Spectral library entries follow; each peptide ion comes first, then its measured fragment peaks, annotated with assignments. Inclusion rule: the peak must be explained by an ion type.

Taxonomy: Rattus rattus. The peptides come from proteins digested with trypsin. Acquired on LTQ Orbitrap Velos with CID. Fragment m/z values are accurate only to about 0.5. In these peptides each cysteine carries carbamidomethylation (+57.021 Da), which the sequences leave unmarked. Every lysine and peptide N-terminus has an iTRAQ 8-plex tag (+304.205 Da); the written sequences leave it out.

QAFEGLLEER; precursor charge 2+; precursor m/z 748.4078
286.22 6 y2-H2O
304.26 33 y2
405.31 8 a1
433.33 67 b1 or y3
476.43 6 a2
504.31 22 b2
505.37 6 b2 iso1
546.37 12 y4
623.43 9 a3
651.45 18 b3
652.53 10 b3 iso1
659.46 8 y5
716.48 63 y6
717.46 25 y6 iso1
780.56 33 b4
781.52 12 b4 iso1
837.52 16 b5
845.52 23 y7
846.51 14 y7 iso1
933.59 9 b6-NH3
950.61 21 b6
951.62 9 b6 iso1
992.56 45 y8
993.60 24 y8 iso1
1063.63 100 y9
1064.64 48 y9 iso1
1321.65 12 b9
Probability correct: 99%

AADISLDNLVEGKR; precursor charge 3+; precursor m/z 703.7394
304.35 14 y2 2+
376.24 51 b1
560.38 74 y7 2+
562.27 100 b3
563.26 15 b3 iso1
600.48 18 b9-H2O 2+
618.02 15 y8 2+
664.51 55 y3
675.38 68 b4
676.38 12 b4 iso1
762.53 27 b5
774.33 63 y11 2+
793.51 30 y4
867.69 35 y13 2+
892.64 52 y5
893.79 14 y5 iso1
990.63 63 b7
991.70 20 b7 iso1
1119.86 13 y7
1217.70 12 b9
Probability correct: 99%

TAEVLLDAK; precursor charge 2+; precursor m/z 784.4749
406.34 9 b1
451.39 22 y1
452.33 3 y1 iso1
459.36 6 b2-H2O
477.31 13 b2
522.37 100 y2
523.36 16 y2 iso1
578.47 6 a3
588.39 5 b3-H2O
606.40 45 b3
607.36 8 b3 iso1
637.45 30 y3
638.45 6 y3 iso1
677.52 7 a4
687.48 6 b4-H2O
705.48 47 b4
706.51 11 b4 iso1
750.57 26 y4
751.55 7 y4 iso1
800.59 5 b5-H2O
818.62 47 b5
819.61 10 b5 iso1
863.65 30 y5
864.66 9 y5 iso1
903.66 3 a6
913.68 4 b6-H2O
931.67 31 b6
932.65 8 b6 iso1
944.59 3 y6-H2O
962.60 22 y6
963.69 9 y6 iso1
1028.65 11 b7-H2O
1029.63 5 b7-H2O iso1
1046.68 98 b7
1047.68 41 b7 iso1
1073.81 3 y7-H2O
1091.65 14 y7
1092.75 8 y7 iso1
1099.77 3 b8-H2O
1117.69 16 b8
1118.73 9 b8 iso1
1162.71 23 y8
1163.78 11 y8 iso1
Probability correct: 99%

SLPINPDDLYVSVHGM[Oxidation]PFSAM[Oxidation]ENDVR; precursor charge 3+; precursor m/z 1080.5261
392.28 29 b1
477.41 19 a2
487.33 34 b2-H2O
505.32 46 b2
506.27 11 b2 iso1
715.58 42 b4
716.58 17 b4 iso1
829.61 66 b5
830.61 23 b5 iso1
928.33 43 b14 2+
956.85 31 b15 2+
1029.94 22 b16 2+
1041.70 40 b7
1156.61 76 b8
1181.52 100 y10
1182.57 49 y10 iso1
1269.71 50 b9
1270.72 29 b9 iso1
1295.78 11 b21-H2O 2+
1368.44 39 y24 2+
1369.17 23 b22 2+
1385.55 32 y12
1425.00 13 y25 2+
1432.76 31 b10
1433.70 18 b10 iso1
1483.97 65 b24 2+
1522.68 27 y13
1523.74 13 y13 iso1
1531.79 28 b11
1532.85 28 b11 iso1
1600.82 12 b12-H2O
1601.91 12 b12-H2O iso1
1708.69 14 y15
1709.73 10 y15 iso1
1717.90 17 b13
1718.89 16 b13 iso1
Probability correct: 99%